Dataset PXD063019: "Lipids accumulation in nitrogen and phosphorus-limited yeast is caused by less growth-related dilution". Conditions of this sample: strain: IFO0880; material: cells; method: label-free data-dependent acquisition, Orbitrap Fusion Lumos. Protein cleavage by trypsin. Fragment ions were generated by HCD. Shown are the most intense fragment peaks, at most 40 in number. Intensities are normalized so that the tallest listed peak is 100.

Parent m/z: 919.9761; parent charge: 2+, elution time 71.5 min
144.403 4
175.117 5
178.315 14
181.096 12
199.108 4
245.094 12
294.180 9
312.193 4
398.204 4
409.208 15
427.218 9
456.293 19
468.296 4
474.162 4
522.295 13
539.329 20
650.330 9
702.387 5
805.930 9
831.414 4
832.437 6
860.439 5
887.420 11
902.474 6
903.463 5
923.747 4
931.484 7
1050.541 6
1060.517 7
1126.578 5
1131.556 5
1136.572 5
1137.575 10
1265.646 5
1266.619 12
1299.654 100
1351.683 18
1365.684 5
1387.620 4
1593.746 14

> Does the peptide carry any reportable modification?
No, nothing to report.

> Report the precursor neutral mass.
Mass (neutral) 1837.938 Da, computed as (m/z − 1.00728) × 2.

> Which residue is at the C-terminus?
Residue: arginine (R).

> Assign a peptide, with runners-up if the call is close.
DLPTLPAAEATTSDPLAR [confident, 99%]

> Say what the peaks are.
175.117 y_1+
181.096 int(PT-H2O)
199.108 int(PT)
294.180 int(LPT-H2O)
312.193 int(LPT)
409.208 b_4-H2O+
427.218 b_4+
456.293 y_4+
522.295 b_5-H2O+
650.330 y_13++
805.930 y_16++
860.439 y_8+
931.484 y_9+
1060.517 y_10+
1131.556 y_11+
1299.654 y_13+

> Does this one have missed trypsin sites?
None present.

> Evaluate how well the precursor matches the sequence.
The theoretical m/z is 919.9784, which gives an error of -2.5 ppm.

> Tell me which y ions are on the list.
y1, y4, y8, y9, y10, y11, y13 and y16.